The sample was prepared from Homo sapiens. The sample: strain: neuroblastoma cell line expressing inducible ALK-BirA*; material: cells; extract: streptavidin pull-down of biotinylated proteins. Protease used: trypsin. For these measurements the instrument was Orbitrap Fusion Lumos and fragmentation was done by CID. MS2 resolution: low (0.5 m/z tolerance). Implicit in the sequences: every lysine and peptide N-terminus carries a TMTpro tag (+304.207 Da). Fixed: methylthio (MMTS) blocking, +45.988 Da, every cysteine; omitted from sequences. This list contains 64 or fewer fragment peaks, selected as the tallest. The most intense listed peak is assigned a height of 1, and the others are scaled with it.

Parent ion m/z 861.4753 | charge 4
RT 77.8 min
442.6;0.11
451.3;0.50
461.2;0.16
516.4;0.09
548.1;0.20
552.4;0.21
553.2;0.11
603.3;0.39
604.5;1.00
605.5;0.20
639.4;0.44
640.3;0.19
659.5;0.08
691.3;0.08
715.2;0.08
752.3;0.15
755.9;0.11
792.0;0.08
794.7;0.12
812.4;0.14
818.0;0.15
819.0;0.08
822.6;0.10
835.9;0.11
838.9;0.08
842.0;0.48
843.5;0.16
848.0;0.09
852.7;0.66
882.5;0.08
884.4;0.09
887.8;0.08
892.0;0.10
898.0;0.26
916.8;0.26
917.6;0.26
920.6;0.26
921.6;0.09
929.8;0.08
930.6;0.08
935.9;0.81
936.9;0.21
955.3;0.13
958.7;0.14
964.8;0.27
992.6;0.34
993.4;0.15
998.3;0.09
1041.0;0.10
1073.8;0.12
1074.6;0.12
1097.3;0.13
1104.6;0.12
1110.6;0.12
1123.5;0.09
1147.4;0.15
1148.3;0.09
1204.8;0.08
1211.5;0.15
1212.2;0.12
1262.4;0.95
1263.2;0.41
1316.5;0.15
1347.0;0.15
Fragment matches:
y1	451.3
y2	552.4
y3	639.4
y6	920.6
b2	852.7
b4++	548.1
b5++	604.5
b14++	1073.8
b15++	1147.4
b17++	1262.4
y3 isotope	640.3
y6 isotope	921.6
Shortlist:
1. DKEIIPGNLEDPSEFETPALSTK (prob. 99%)
Mods: only the fixed ones | Share of listed intensity explained: 36% | Cleavages seen: 9 of 22 | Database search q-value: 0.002 | Taxon: Homo sapiens